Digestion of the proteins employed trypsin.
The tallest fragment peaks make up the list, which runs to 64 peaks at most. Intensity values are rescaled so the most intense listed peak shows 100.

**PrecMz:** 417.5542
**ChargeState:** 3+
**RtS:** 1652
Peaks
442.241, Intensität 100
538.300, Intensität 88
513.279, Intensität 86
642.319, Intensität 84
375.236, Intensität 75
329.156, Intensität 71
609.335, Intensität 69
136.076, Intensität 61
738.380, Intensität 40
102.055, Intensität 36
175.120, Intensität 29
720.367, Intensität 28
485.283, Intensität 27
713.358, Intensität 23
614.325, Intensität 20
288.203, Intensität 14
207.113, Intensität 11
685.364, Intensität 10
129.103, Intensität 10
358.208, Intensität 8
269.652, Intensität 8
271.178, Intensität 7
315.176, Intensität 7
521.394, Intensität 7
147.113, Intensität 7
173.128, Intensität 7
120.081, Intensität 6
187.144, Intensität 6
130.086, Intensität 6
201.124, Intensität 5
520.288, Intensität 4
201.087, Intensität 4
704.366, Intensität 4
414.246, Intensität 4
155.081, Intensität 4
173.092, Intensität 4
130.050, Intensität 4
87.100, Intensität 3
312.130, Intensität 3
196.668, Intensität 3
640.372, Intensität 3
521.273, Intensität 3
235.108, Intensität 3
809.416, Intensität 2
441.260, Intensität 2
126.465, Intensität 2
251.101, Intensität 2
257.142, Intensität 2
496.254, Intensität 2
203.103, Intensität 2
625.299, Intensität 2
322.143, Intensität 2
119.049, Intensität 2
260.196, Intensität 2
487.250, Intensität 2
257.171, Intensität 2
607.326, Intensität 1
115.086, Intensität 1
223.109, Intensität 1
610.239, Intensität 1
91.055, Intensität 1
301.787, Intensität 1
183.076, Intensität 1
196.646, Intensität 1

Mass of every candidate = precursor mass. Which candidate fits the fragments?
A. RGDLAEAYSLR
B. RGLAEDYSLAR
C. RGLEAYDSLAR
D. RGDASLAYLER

Best fit: A
For the b and y ions, the match counts are 14 for A, 3 for B, 1 for C and 2 for D.

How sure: confident
What each peak is:
175.120 y(1)
288.203 y(2)
375.236 y(3)
538.300 y(4)
269.652 y(4)++
609.335 y(5)
738.380 y(6)
809.416 y(7)
329.156 b(3)
442.241 b(4)
513.279 b(5)
257.142 b(5)++
642.319 b(6)
713.358 b(7)
271.178 y(2)-NH3
358.208 y(3)-NH3
520.288 y(4)-H2O
521.273 y(4)-NH3
720.367 y(6)-H2O
312.130 b(3)-NH3
496.254 b(5)-NH3
625.299 b(6)-NH3
414.246 a(4)
485.283 a(5)
614.325 a(6)
685.364 a(7)
173.092 int. AE-CO
173.128 int. SL-CO
183.076 int. AE-H2O
201.087 int. AE
201.124 int. SL
207.113 int. AY-CO
223.109 int. YS-CO
235.108 int. AY
251.101 int. YS
102.055 immonium E
136.076 immonium Y